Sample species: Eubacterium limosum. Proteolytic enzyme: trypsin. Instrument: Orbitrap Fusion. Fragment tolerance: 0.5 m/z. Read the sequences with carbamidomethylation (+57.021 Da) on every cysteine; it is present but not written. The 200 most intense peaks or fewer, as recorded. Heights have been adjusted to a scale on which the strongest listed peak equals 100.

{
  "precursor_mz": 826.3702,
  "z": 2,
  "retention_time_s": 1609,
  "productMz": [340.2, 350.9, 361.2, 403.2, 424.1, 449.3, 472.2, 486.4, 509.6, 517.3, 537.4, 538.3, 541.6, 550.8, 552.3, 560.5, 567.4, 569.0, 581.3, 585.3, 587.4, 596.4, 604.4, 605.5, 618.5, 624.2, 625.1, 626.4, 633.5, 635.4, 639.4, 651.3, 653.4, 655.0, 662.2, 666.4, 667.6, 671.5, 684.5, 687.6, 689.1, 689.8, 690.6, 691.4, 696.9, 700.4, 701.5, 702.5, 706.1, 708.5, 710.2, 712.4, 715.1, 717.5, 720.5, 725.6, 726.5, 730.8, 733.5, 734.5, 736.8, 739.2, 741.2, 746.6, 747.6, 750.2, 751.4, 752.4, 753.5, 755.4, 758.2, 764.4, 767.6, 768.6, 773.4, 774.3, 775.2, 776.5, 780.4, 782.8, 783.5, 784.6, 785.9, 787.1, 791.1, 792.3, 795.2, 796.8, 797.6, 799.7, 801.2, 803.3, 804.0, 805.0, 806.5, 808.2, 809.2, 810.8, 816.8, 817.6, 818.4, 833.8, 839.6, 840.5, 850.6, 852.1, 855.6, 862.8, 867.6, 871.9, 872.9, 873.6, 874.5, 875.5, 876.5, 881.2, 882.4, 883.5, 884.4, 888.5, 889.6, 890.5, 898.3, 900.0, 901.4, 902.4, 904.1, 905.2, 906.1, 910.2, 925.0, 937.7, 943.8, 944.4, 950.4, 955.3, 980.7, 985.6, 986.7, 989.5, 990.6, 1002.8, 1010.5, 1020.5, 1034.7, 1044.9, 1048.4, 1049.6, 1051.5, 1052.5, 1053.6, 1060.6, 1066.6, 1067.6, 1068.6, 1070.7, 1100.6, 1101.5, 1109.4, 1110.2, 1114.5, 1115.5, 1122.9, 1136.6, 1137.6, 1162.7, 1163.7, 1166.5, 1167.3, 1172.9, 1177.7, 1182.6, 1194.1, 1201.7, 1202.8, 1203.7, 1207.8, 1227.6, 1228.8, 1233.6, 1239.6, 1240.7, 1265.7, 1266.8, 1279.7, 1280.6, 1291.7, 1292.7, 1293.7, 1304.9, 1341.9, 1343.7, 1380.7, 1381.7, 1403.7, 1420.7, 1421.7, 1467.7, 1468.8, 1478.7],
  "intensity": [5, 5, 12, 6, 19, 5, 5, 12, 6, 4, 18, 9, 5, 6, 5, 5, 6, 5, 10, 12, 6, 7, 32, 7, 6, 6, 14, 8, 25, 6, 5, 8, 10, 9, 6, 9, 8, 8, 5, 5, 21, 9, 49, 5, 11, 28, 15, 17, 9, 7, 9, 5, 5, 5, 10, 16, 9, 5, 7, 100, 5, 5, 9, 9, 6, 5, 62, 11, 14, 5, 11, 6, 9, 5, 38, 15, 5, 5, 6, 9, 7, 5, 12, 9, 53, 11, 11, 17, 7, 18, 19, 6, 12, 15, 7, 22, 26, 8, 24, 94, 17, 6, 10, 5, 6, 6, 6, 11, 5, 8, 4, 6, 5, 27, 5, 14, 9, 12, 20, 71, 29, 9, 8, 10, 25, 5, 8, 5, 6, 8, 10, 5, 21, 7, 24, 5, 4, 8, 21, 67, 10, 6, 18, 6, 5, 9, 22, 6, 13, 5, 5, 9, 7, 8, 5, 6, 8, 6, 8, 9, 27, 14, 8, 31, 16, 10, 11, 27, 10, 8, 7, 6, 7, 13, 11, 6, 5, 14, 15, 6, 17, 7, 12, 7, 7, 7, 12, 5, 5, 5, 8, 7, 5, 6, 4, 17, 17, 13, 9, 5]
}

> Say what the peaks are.
361.2 = y3, 604.4 = y5, 751.4 = y6, 888.5 = y7, 989.5 = y8, 1136.6 = y9, 1265.7 = y10, 633.5 = y10^2, 1380.7 = y11, 690.6 = y11^2, 1467.7 = y12, 734.5 = y12^2, 791.1 = y13^2, 764.4 = b7, 901.4 = b8, 1162.7 = b10, 1291.7 = b11, 1420.7 = b12, 472.2 = y4-H2O, 635.4 = a6, 817.6 = prec-H2O^2, 605.5 = y5+i, 752.4 = y6+i, 889.6 = y7+i, 902.4 = b8+i, 990.6 = y8+i, 1137.6 = y9+i, 1266.8 = y10+i, 1292.7 = b11+i, 1421.7 = b12+i, 1468.8 = y12+i

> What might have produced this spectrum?
AISDEFTHFNEEGR
Confidence in the match: 0.99